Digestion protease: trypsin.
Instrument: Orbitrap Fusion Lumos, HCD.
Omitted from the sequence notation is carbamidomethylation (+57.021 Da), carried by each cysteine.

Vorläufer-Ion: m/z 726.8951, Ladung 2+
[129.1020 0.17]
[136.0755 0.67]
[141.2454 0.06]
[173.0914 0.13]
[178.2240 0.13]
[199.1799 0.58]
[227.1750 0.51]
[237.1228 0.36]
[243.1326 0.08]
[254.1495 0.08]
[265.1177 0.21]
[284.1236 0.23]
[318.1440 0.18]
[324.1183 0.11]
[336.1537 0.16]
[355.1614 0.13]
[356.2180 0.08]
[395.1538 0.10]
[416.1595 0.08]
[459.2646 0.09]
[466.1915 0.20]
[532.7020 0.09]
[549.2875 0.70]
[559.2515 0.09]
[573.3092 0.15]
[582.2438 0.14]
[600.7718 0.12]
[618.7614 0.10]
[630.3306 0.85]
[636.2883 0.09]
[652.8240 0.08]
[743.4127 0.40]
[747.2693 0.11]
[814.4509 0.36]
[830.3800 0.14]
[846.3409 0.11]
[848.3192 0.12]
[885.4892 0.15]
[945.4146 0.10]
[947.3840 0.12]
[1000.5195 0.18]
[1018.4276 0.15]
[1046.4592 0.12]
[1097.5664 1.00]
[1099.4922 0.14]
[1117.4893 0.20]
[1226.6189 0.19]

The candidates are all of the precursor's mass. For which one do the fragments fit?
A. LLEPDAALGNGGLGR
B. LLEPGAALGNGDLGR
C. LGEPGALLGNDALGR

Candidate A: LLEPDAALGNGGLGR.

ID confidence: 0.99
Peaks accounted for:
y5 459.2646
y6 573.3092
y7 630.3306
y8 743.4127
y9 814.4509
y10 885.4892
y11 1000.5195
y12 1097.5664
y12++ 549.2875
y13 1226.6189
b2 227.1750
b3 356.2180
a2 199.1799
internal LE 243.1326
internal PDA 284.1236
internal PDAA 355.1614